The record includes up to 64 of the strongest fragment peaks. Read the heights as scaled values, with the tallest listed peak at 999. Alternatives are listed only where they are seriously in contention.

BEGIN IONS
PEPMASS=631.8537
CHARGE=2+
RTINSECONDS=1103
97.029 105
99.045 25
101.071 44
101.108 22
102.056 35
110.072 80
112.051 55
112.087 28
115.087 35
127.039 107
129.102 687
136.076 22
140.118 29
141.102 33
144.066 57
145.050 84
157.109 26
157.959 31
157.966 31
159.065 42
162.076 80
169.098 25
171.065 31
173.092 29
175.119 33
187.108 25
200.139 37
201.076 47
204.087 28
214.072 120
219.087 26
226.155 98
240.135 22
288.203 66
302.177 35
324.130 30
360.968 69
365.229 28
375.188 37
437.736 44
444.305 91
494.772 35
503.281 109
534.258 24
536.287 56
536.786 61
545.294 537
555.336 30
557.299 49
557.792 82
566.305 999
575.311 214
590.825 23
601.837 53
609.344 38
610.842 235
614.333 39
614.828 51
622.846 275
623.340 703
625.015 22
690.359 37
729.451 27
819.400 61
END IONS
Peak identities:
  101.11 a1
  102.06 imm(E)
  112.09 imm(R-NH3)
  240.14 b2-H2O
  288.20 y2
  365.23 y5 2+
  444.31 y3
  494.77 y7-NH3 2+
  503.28 y7 2+
  534.26 b4
  555.34 y4-H2O
  557.30 b8-H2O 2+
  557.79 b8-NH3 2+
  566.31 b8 2+
  622.85 precursor-H2O 2+
  623.34 precursor-NH3 2+
  690.36 b5
  729.45 y5
  819.40 b6
Ranked matches:
- KEFERERRL (prob. 0.99)
Modifications: none; Molecular formula: C54H91N19O16; Monoisotopic mass: 1261.6891 Da; Precursor mass error: +3.0 ppm; Cleavages seen: 6 of 8; Protein: NADH dehydrogenase [ubiquinone] 1 beta subcomplex subunit 7 (NDUFB7, P17568); Residues: 100-108; Neutral mass: 1261.693 Da

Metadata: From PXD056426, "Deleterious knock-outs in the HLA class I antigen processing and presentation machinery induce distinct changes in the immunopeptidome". Origin (species): Homo sapiens. Conditions of this sample: strain: HAP1; material: cultured cells; extract: HLA class I immunopeptides (W6/32 immunoprecipitation). Sample preparation did not include digestion with a protease. Setup: Q Exactive HF, HCD.